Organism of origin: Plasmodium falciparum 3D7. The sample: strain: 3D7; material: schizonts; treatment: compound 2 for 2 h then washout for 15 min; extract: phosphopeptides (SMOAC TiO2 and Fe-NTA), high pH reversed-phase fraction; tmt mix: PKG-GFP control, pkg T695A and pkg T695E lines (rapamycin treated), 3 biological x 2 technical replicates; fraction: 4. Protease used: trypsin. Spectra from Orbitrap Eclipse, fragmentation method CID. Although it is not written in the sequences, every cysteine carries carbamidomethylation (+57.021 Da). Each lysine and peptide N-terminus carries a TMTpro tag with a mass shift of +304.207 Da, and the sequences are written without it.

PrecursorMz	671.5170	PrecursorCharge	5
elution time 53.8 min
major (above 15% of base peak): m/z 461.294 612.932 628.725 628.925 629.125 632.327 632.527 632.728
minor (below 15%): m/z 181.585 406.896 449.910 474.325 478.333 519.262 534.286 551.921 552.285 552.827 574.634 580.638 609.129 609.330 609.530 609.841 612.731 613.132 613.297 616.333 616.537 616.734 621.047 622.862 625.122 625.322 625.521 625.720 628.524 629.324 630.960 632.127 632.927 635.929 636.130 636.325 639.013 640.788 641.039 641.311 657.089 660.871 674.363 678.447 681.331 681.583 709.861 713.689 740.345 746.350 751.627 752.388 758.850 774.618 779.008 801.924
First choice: NDHKDESS(ph)VHS(ph)FNS(ph)SRLNK
Chance of being right: 35%
Other candidates: NDHKDES(ph)SVHS(ph)FNS(ph)SRLNK - 30%; NDHKDESS(ph)VHS(ph)FNSS(ph)RLNK - 10%; NDHKDES(ph)SVHS(ph)FNSS(ph)RLNK - 5%; another sequence or form - 20%
Same sequence; the site is what is uncertain.
Observed mass: 3352.549 Da
Explained peaks, assuming the first: {"b5+++": 406.896, "b6+++": 449.910, "y5++": 461.294, "b2": 534.286, "y10+++": 551.921, "y7-H3PO4++": 552.827, "b5++": 609.841, "b10+++": 613.297, "b6++": 674.363, "y3": 678.447, "y9-H3PO4++": 709.861, "b8-H3PO4++": 752.388, "y9++": 758.850, "b9-H3PO4++": 801.924}